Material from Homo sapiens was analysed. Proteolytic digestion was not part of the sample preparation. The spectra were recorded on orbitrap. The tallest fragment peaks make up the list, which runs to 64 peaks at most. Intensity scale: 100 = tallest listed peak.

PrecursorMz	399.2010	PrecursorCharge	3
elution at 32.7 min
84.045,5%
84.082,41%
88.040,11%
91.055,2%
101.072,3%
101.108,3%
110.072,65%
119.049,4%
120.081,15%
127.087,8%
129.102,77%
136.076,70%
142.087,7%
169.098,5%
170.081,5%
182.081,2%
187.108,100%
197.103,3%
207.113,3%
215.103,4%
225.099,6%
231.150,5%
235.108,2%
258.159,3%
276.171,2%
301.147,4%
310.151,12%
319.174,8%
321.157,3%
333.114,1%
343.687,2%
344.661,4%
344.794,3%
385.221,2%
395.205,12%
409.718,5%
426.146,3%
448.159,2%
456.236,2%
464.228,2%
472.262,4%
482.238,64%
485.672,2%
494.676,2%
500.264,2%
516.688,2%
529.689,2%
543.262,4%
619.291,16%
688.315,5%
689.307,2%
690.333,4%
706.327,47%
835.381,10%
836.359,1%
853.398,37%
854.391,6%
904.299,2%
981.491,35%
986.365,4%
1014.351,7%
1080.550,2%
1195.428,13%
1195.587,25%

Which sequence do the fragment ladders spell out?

The precursor, m/z 399.2010 with charge state 3+, has neutral mass 1194.581 Da.

y series, read from the C-terminus, starting from water plus a proton (19.018):
y1 182.081: +163.063 = Y
y3 395.205: +213.124 = tentatively G + R, or N + V, order unknown
y4 482.238: +87.033 = S
y5 619.291: +137.053 = H
y6 706.327: +87.036 = S
y7 853.398: +147.071 = F
y8 981.491: +128.093 = K
y9 1080.550: +99.059 = V
Gap from the last y ion to MH+: 115.04 = D

Combined: DVKFSHS[gap 213.124]Y. These steps give only the mass of each gap.

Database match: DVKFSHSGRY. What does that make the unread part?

213.124 = GR (calculated 213.123)
Total: 1194.578 Da calculated, 1194.581 Da from the precursor.

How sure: confident, 99%
Assignments:
84.082 imm K-NH3
88.040 a1
101.108 imm K
110.072 imm H
120.081 imm F
136.076 imm Y
182.081 y1
187.108 a2
197.103 int(SH-CO)
207.113 int(FS-CO)
215.103 b2
225.099 int(SH)
235.108 int(FS)
276.171 int(KF)
301.147 y5-H2O++
310.151 y5++
321.157 y2-NH3
344.661 y6-H2O++
395.205 y3
464.228 y4-H2O
472.262 b4-H2O
482.238 y4
500.264 int(KFSH)
619.291 y5
688.315 y6-H2O
689.307 y6-NH3
706.327 y6
835.381 y7-H2O
836.359 y7-NH3
853.398 y7
981.491 y8
1080.550 y9
1195.587 parent